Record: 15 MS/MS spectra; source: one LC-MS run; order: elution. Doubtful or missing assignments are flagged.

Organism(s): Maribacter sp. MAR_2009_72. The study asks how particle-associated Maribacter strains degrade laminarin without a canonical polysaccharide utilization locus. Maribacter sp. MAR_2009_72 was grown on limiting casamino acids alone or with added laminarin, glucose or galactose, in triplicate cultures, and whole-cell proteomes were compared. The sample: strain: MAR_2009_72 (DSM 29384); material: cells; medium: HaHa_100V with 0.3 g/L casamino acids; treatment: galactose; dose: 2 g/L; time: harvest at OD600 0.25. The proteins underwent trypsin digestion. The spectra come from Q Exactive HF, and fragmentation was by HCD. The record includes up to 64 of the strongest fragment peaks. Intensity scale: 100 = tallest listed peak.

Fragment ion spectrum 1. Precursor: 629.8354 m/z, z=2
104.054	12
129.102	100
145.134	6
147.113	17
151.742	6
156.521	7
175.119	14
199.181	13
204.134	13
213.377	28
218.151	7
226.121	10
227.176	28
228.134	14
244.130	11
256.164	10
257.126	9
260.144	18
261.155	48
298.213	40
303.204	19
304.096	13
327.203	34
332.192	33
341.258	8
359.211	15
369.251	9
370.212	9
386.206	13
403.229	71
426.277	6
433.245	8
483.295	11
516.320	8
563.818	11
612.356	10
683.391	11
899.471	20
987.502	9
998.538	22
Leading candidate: MKVTDHITNAK via the M+1 peak [almost certain, 99%]
Theoretical neutral mass: 1256.6547 Da | Cleavages seen: 8 of 10 | Protein match: Methylenetetrahydrofolate reductase (SAMN05192540_0391, A0A1H4JI92) | Location: 1-11
Ion assignments:
104.054	imm. M
129.102	y1-H2O
147.113	y1
218.151	y2
260.144	b2
332.192	y3
359.211	b3
433.245	y4
563.818	y10++
683.391	y6
899.471	y8
998.538	y9

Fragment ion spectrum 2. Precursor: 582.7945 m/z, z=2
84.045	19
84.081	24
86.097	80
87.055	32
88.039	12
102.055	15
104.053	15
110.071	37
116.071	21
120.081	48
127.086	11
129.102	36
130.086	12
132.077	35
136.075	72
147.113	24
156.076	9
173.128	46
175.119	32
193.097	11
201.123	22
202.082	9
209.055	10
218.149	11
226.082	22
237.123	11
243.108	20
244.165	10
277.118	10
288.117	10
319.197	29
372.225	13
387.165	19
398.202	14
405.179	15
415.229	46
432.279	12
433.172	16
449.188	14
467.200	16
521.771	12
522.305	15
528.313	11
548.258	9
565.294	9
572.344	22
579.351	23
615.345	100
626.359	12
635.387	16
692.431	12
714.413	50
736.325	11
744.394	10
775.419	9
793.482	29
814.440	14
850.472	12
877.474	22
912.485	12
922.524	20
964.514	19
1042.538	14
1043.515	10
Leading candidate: EGTYVSIPE(+14.02)R [highly likely, 90%]
Theoretical neutral mass: 1163.5823 Da | Cleavages seen: 6 of 9 | Protein match: Small ribosomal subunit protein uS4 (rpsD, A0A1H4NC46) | Location: 174-183
Ion assignments:
84.045	imm. E-H2O
86.097	imm. L/I
102.055	a1
136.075	imm. Y
175.119	y1
288.117	b3
398.202	y3-NH3
415.229	y3
433.172	b4-H2O
528.313	y4
615.345	y5
714.413	y6
877.474	y7

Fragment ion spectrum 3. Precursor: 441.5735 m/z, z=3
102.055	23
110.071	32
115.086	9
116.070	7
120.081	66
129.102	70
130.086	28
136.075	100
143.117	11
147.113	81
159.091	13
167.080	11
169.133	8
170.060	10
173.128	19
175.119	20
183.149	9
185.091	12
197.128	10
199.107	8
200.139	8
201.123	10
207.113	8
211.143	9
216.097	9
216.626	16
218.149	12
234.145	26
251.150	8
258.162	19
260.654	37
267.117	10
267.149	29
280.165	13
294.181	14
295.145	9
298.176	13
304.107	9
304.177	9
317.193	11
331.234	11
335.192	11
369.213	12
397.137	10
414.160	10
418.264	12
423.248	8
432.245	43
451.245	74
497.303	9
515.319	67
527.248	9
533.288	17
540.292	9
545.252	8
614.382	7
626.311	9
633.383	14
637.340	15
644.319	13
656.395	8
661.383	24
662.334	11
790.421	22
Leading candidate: QSESIYVPSLAK via the M+1 peak [almost certain, 99%]
Theoretical neutral mass: 1320.6925 Da | Cleavages seen: 8 of 11
Ion assignments:
102.055	imm. E
129.102	y1-H2O
130.086	y1-NH3
136.075	imm. Y
147.113	y1
200.139	y2-H2O
201.123	y2-NH3
216.097	b2
218.149	y2
258.162	y5++
280.165	int PSL-H2O
298.176	int PSL
331.234	y3
369.213	int PSLA
414.160	b4-H2O
418.264	y4
497.303	y5-H2O
515.319	y5
527.248	b5-H2O
545.252	b5
614.382	y6

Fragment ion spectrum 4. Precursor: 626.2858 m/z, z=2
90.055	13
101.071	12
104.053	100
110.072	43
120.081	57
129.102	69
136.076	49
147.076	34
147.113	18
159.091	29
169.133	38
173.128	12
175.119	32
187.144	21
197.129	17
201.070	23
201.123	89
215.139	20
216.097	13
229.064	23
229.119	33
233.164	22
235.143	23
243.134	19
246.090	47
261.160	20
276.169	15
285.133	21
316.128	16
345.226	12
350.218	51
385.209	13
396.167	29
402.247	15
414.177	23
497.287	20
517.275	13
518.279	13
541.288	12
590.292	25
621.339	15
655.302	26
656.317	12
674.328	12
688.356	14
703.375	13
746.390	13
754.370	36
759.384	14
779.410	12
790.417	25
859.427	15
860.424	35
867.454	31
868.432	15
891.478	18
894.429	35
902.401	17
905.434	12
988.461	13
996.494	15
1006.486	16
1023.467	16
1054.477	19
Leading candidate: MNTDSLKEWGA [almost certain, 99%]
Theoretical neutral mass: 1250.5601 Da | Cleavages seen: 7 of 10 | Termini: one end was not made by the enzyme
Ion assignments:
90.055	y1
104.053	imm. M
147.076	y2
159.091	imm. W
229.064	b2-NH3
246.090	b2
590.292	y5
703.375	y6
790.417	y7
902.401	b8-NH3
905.434	y8
988.461	y9-H2O
1006.486	y9

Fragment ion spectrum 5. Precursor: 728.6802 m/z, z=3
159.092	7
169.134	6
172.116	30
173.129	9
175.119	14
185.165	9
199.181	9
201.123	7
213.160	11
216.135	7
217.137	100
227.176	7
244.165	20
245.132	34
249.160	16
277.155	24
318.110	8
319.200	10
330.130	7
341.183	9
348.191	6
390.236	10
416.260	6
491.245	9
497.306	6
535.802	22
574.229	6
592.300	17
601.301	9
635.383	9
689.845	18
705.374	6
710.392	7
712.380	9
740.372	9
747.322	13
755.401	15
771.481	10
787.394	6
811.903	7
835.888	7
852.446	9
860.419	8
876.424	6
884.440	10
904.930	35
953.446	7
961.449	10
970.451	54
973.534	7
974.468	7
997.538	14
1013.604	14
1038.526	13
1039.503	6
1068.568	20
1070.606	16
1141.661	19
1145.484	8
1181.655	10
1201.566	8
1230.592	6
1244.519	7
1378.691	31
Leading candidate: MIMGEE(+14.02)TPDKGEFITGDTAK [more likely than not, 75%]; MIMGE(+14.02)ETPDKGEFITGDTAK [less likely, 10%]
Positional isomers that this scan does not fully resolve.
Ion assignments (best match):
201.123	y2-NH3
217.137	a2
245.132	b2
318.110	int MGE
319.200	y3
330.130	int GEE(+14.02)
341.183	int PDK
491.245	y5
592.300	y6
689.845	y13++
705.374	y7
740.372	y14++
811.903	y15++
852.446	y8
876.424	y16++
904.930	y17++
961.449	y18-H2O++
970.451	y18++
1038.526	y10
1378.691	y13

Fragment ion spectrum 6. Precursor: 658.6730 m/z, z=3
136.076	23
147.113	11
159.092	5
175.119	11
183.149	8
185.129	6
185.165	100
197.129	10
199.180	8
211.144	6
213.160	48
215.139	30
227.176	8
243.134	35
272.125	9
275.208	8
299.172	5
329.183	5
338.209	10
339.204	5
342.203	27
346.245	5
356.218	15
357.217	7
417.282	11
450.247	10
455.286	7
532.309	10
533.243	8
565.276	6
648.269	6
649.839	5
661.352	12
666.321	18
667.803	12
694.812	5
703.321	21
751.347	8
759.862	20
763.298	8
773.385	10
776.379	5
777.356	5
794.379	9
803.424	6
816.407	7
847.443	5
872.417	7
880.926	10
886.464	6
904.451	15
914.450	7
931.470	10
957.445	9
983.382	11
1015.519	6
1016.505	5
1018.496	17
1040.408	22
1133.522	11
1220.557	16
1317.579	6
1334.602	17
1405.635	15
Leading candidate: VIEILANSDNGWEDAAKK via the M+1 peak [almost certain, 99%]
Theoretical neutral mass: 1971.9902 Da | Cleavages seen: 15 of 17 | Protein match: Dodecin domain-containing protein (SAMN05192540_1786, A0A1H4N053) | Location: 6-23
Ion assignments:
147.113	y1
159.092	imm. W
185.129	int LA
185.165	a2
199.180	int IL-CO
213.160	b2
215.139	int IE-CO
227.176	int IL
243.134	int IE
275.208	y2
299.172	int LAN
338.209	int IEI-H2O
342.203	b3
346.245	y3
356.218	int IEI
417.282	y4
455.286	b4
532.309	y5
661.352	y6
667.803	y12++
694.812	y13-NH3++
703.321	y13++
751.347	y14-NH3++
759.862	y14++
816.407	y15++
872.417	y16-NH3++
880.926	y16++
904.451	y8
1018.496	y9
1133.522	y10
1220.557	y11
1317.579	y12-NH3
1334.602	y12
1405.635	y13

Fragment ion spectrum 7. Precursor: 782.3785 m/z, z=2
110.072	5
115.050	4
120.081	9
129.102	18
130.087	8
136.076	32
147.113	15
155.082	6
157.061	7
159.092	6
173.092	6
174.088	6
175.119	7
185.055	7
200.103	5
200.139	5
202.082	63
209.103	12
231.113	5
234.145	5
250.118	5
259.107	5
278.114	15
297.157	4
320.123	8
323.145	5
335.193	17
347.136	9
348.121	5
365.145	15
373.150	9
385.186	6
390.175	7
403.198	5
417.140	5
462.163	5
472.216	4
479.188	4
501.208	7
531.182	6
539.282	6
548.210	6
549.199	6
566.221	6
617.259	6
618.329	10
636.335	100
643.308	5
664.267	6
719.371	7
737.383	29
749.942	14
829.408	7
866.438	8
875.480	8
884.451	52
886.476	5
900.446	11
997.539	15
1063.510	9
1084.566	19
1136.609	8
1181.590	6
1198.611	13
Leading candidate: SNYNSIFTPGFTSK via the M+1 peak [almost certain, 99%]
Theoretical neutral mass: 1561.7413 Da | Cleavages seen: 11 of 13 | Protein match: histidine kinase (SAMN05192540_0813, A0A1H4K8L7) | Location: 326-339
Ion assignments:
120.081	imm. F
129.102	y1-H2O
130.087	y1-NH3
136.076	imm. Y
147.113	y1
155.082	int PG
174.088	a2
185.055	b2-NH3
202.082	b2
234.145	y2
250.118	int NY-CO
278.114	int NY
335.193	y3
347.136	b3-H2O
348.121	b3-NH3
365.145	b3
403.198	int FTPG
462.163	b4-NH3
479.188	b4
539.282	y5
548.210	b5-H2O
549.199	b5-NH3
566.221	b5
618.329	y6-H2O
636.335	y6
719.371	y7-H2O
737.383	y7
866.438	y8-H2O
884.451	y8
997.539	y9
1084.566	y10
1181.590	y11-NH3
1198.611	y11

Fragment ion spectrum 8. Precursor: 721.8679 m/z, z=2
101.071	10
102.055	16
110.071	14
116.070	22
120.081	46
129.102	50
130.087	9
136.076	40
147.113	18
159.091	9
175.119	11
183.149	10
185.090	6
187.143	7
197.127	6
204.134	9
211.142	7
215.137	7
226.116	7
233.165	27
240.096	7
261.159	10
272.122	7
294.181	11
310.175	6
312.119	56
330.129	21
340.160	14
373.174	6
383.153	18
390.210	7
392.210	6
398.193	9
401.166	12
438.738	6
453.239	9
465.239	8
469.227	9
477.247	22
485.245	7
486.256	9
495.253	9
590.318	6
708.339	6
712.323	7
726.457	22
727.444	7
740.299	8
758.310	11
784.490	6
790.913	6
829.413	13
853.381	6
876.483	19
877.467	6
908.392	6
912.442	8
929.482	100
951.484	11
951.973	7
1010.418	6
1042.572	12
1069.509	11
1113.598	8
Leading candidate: EGE(+14.02)ALPNQISWGK [about even, 45%]; E(+14.02)GEALPNQISWGK [about even, 45%]
Positional isomers that this scan does not fully resolve.
Ion assignments (best match):
101.071	imm. Q
102.055	a1
129.102	y1-H2O
130.087	y1-NH3
147.113	y1
159.091	imm. W
204.134	y2
272.122	int GE(+14.02)A
312.119	b3-H2O
330.129	b3
340.160	int PNQ
373.174	a4
383.153	b4-H2O
390.210	y3
401.166	b4
465.239	y8++
477.247	y4
590.318	y5
912.442	y8-NH3
929.482	y8
1042.572	y9
1113.598	y10

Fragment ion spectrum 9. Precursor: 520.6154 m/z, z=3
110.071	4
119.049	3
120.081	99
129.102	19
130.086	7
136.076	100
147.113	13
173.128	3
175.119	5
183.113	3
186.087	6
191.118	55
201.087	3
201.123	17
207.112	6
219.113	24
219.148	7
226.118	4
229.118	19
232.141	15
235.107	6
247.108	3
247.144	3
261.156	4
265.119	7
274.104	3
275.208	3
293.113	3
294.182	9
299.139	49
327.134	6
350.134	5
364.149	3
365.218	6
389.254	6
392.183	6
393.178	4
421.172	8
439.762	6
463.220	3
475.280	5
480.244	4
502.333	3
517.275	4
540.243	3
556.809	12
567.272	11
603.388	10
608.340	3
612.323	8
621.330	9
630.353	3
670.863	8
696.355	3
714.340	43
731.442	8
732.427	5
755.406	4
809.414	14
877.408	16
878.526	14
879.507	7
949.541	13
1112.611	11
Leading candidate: AFVEYAFQTLNKK via the M+1 peak [almost certain, 99%]
Theoretical neutral mass: 1557.8191 Da | Cleavages seen: 11 of 12
Ion assignments:
120.081	imm. F
129.102	y1-H2O
130.086	y1-NH3
136.076	imm. Y
147.113	y1
191.118	a2
201.123	int VE-CO
207.112	int YA-CO
219.113	b2
219.148	int FV-CO
229.118	int VE
235.107	int YA
247.144	int FV
265.119	int EY-CO
275.208	y2
293.113	int EY
364.149	int EYA
389.254	y3
392.183	int VEY
439.762	y7++
463.220	int VEYA
475.280	y8++
502.333	y4
556.809	y9++
603.388	y5
612.323	y10-H2O++
621.330	y10++
670.863	y11++
731.442	y6
949.541	y8
1112.611	y9

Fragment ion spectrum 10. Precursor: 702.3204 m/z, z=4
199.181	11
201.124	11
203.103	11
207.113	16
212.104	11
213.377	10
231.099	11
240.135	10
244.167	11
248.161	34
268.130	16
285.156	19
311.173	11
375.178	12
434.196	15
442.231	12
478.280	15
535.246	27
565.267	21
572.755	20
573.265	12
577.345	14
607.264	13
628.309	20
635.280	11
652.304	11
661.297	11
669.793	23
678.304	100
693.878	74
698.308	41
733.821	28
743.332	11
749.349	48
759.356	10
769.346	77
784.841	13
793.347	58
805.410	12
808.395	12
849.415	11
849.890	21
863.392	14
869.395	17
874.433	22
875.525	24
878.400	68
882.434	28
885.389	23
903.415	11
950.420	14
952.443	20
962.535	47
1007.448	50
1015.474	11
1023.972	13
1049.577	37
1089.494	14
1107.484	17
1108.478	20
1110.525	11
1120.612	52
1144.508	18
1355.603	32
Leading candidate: LAAGEWMGSFGLTEPNHGSNPSGMETK via the M+1 peak [almost certain, 99%]
Theoretical neutral mass: 2804.2534 Da | Cleavages seen: 16 of 26
Ion assignments:
203.103	int TE-CO
212.104	int PN
231.099	int TE
248.161	y2
375.178	y7++
442.231	b5
565.267	y5
572.755	y11++
628.309	b6
635.280	y6-NH3
652.304	y6
669.793	y13-NH3++
678.304	y13++
733.821	y14-H2O++
749.349	y7
759.356	b7
784.841	y15-NH3++
793.347	y15++
849.890	y16++
863.392	y8
869.395	y17-H2O++
878.400	y17++
885.389	b9-H2O
903.415	b9
950.420	y9
1007.448	y10
1023.972	y20++
1089.494	y21++
1107.484	b11
1108.478	b11 iso1
1144.508	y11
1355.603	y13

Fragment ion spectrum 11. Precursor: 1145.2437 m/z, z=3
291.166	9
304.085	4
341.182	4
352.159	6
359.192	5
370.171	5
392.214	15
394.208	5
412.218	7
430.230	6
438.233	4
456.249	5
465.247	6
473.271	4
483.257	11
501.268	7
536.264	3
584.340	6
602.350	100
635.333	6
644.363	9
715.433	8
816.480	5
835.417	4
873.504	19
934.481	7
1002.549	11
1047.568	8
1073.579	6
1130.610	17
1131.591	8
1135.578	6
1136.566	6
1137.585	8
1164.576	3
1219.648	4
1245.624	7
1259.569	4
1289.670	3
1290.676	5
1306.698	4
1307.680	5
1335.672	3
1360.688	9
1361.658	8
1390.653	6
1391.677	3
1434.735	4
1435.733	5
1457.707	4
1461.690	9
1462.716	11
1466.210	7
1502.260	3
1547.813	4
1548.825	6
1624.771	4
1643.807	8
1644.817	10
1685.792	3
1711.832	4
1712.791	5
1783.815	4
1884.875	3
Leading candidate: GSITAAPTTPGHM(+15.99)LVITASYTDDGGEGTIPLTGSK via the M+1 peak [highly likely, 90%]
Theoretical neutral mass: 3431.6766 Da | Cleavages seen: 12 of 34
Ion assignments:
291.166	y3
341.182	b4-H2O
359.192	b4
392.214	y4
412.218	b5-H2O
430.230	b5
456.249	int PLTGS
473.271	a6
483.257	b6-H2O
501.268	b6
584.340	y6-H2O
602.350	y6
715.433	y7
816.480	y8
873.504	y9
1002.549	y10
1457.707	y29-H2O++
1643.807	b34++
1644.817	y33++

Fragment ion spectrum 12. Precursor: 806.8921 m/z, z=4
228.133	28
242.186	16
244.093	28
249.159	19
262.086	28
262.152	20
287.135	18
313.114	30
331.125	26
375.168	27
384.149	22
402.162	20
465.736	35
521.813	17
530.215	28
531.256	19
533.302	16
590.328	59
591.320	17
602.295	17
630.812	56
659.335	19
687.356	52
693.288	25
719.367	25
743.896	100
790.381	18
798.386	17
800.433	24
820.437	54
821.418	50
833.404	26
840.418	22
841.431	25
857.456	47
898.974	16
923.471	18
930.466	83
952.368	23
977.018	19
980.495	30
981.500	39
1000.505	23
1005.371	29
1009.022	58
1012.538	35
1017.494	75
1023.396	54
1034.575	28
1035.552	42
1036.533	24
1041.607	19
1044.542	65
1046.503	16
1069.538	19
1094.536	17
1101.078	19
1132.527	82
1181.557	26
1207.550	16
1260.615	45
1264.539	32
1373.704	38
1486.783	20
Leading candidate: DGASAQYGSDAIAGVM(+15.99)NIILKDSPNEGSATVR via the M+1 peak [almost certain, 99%]
Theoretical neutral mass: 3222.5463 Da | Cleavages seen: 22 of 31
Ion assignments:
228.133	int NI
242.186	int LK
244.093	b3
262.086	int M(+15.99)N
287.135	int SAQ
313.114	b4-H2O
331.125	b4
375.168	int M(+15.99)NI
384.149	b5-H2O
402.162	b5
465.736	y9++
530.215	b6
533.302	y5
590.328	y6
630.812	y12++
687.356	y13++
693.288	b7
719.367	y7
743.896	y14++
800.433	y15++
833.404	y8
857.456	y16++
930.466	y9
952.368	b10
977.018	y19-CH4SO++
980.495	y18++
1000.505	y19-NH3++
1009.022	y19++
1012.538	y20-CH4SO++
1017.494	y10
1023.396	b11
1035.552	y20-H2O++
1044.542	y20++
1046.503	b21++
1101.078	y21++
1132.527	y11
1260.615	y12
1264.539	b14
1373.704	y13
1486.783	y14

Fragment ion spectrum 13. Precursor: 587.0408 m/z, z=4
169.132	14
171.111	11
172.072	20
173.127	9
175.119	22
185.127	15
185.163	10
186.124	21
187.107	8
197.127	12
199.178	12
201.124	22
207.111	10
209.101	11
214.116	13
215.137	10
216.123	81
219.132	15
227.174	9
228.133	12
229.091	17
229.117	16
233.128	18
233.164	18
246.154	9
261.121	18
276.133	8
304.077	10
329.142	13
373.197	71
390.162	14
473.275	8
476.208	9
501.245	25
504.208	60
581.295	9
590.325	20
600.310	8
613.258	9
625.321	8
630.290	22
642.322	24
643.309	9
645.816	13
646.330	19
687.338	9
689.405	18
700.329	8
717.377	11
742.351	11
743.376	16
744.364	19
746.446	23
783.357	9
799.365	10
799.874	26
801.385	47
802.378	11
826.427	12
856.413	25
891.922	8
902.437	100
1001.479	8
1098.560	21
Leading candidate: NVDLMGLPYENPVTGGSVYYR via the M+1 peak [highly likely, 95%]
Theoretical neutral mass: 2343.1205 Da | Cleavages seen: 12 of 20
Ion assignments:
175.119	y1
186.124	a2
214.116	b2
329.142	b3
390.162	int PYE
501.245	y3
504.208	int PYEN
600.310	y4
613.258	b6-NH3
630.290	b6
687.338	y5
700.329	int PYENPV
743.376	b7
744.364	y6
801.385	y7
902.437	y8
1098.560	y10

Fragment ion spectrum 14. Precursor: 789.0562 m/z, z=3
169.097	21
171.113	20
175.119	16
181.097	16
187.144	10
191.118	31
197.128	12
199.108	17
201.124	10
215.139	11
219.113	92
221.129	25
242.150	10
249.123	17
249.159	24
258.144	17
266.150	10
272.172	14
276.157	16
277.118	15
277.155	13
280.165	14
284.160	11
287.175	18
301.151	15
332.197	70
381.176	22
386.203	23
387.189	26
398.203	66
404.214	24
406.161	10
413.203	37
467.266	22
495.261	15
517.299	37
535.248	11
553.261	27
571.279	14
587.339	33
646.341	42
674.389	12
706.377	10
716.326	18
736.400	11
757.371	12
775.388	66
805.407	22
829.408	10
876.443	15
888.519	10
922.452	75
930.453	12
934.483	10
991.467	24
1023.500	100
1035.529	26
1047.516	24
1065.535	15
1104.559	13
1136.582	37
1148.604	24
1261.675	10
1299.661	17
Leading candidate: FALYPTVDGTYLTFEELQEK via the M+1 peak [almost certain, 99%]
Theoretical neutral mass: 2363.1573 Da | Cleavages seen: 12 of 19
Ion assignments:
171.113	int PT-CO
181.097	int PT-H2O
187.144	int LT-CO
191.118	a2
197.128	int LT-H2O
199.108	int PT
201.124	int TV
215.139	int LT
219.113	b2
221.129	int TF-CO
242.150	int LQ
249.123	int TF
249.159	int LY-CO
258.144	y2-H2O
276.157	y2
277.118	int FE
277.155	int LY
332.197	b3
386.203	y3-H2O
387.189	y3-NH3
404.214	y3
406.161	int FEE
413.203	int PTVD
467.266	a4
495.261	b4
517.299	y4
646.341	y5
757.371	y6-H2O
775.388	y6
922.452	y7
1023.500	y8
1047.516	b10-H2O
1065.535	b10
1136.582	y9

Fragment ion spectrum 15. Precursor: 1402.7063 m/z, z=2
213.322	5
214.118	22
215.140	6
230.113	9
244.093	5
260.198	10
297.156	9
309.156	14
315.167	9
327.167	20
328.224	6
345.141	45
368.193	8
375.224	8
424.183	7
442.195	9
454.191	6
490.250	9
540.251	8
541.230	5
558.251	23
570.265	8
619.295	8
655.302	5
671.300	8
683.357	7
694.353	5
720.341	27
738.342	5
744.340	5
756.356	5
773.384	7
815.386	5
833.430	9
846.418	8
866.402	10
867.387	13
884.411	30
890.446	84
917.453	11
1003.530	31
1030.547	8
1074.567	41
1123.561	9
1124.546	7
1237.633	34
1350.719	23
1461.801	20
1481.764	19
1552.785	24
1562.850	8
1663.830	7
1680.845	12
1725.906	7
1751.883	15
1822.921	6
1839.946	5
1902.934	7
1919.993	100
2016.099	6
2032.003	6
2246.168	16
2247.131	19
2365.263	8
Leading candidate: NVTQDPTQPAAQAMLYAIGLTEDDLK via the M+1 peak [almost certain, 99%]
Theoretical neutral mass: 2802.3746 Da | Cleavages seen: 22 of 25
Ion assignments:
214.118	b2
215.140	int LT
230.113	int TQ
244.093	int QD
260.198	y2
297.156	b3-H2O
309.156	int PTQ-H2O
315.167	b3
327.167	int PTQ
345.141	int TQD
368.193	int QPAA
375.224	y3
442.195	int TQDP
490.250	y4
540.251	b5-H2O
541.230	b5-NH3
558.251	b5
619.295	y5
655.302	b6
720.341	y6
738.342	b7-H2O
756.356	b7
833.430	y7
866.402	b8-H2O
867.387	b8-NH3
884.411	b8
890.446	y8
1003.530	y9
1074.567	y10
1123.561	y21++
1237.633	y11
1350.719	y12
1481.764	y13
1552.785	y14
1663.830	y15-NH3
1680.845	y15
1751.883	y16
1822.921	y17
1902.934	y18-NH3
1919.993	y18
2246.168	y21